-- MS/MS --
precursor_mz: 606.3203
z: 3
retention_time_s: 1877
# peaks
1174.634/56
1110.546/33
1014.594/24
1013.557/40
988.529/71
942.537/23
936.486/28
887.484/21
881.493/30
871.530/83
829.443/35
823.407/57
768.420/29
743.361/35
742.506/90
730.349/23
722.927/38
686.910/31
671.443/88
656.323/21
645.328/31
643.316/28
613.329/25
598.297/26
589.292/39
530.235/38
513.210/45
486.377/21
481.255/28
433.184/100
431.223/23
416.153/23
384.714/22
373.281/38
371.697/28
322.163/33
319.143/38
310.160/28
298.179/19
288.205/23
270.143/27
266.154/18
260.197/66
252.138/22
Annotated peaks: 260.197 (y2 +IK); 373.281 (y3 +L); 671.443 (y6 +ANI); 871.530 (y8 +EA); 1174.634 (y11 +SSE); 319.143 (b3 +NGF); 433.184 (b4 +N); 530.235 (b5 +P); 643.316 (b6 +L); 730.349 (b7 +S); 416.153 (b4-NH3); 513.210 (b5-NH3)
Possible sequences:
1) NGFNPLSSEEAANILIK - confident
Chemical formula: C80H129N21O27; Calculated mass: 1815.9367 Da; Share of listed intensity explained: 38%; Backbone bonds with an ion: 9 of 16; Measured neutral mass: 1815.939 Da; Residues the ladder does not order: N1-F3, S8-E9, E10-A11, A12-I14, I16-K17

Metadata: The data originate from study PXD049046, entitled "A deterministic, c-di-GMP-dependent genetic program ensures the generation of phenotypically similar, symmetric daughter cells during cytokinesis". The specimen is from Myxococcus xanthus. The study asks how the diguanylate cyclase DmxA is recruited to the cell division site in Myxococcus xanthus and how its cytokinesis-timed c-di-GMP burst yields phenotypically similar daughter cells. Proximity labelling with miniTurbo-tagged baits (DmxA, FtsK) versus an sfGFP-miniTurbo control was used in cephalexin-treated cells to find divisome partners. Sample details: material: cells; treatment: biotin 100 µM and cephalexin 35 µg/ml; time: 4 h; medium: 1% CTT liquid medium; extract: streptavidin enrichment of biotinylated proteins, on-bead tryptic digest. Digestion was done with trypsin. Run on Orbitrap Exploris 480, fragmented with HCD.